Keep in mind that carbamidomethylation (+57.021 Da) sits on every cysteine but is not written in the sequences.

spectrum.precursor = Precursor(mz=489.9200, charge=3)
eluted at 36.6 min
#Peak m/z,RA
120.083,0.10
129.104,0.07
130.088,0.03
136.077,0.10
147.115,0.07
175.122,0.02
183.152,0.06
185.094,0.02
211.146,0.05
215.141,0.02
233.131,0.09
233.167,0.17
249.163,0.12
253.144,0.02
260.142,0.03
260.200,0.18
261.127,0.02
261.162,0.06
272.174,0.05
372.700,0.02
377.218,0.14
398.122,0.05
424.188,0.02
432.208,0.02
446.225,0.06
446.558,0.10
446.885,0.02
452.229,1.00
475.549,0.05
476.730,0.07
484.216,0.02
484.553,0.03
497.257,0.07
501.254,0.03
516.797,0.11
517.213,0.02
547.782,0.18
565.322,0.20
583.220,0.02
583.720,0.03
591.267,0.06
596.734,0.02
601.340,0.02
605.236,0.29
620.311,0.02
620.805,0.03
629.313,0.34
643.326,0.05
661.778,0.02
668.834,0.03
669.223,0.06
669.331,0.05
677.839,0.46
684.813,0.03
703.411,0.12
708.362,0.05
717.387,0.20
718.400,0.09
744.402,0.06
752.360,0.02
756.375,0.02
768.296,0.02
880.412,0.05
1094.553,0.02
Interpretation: IPYTLQNHYYR (confidence 99%)
Mods: none | Molecular formula: C69H98N18O18 | Precursor error: +5.1 ppm | Cleavages seen: 8 of 10 | Source protein: Poly(A)-specific ribonuclease PARN (PARN, O95453) | Protein positions: 544-554 | Order not shown by the fragments: N7-H8
Peaks accounted for: 136.077 (imm(Y)), 175.122 (y1), 183.152 (a2), 211.146 (b2), 452.229 (y10^3), 497.257 (y7^2), 501.254 (y3), 547.782 (y8^2), 620.311 (y9-18^2), 620.805 (y9-17^2), 629.313 (y9^2), 668.834 (y10-18^2), 669.331 (y10-17^2), 677.839 (y10^2), 752.360 (y5), 880.412 (y6), 1094.553 (y8)

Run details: Sampled organism(s): Homo sapiens. Spectra were acquired by HCD fragmentation.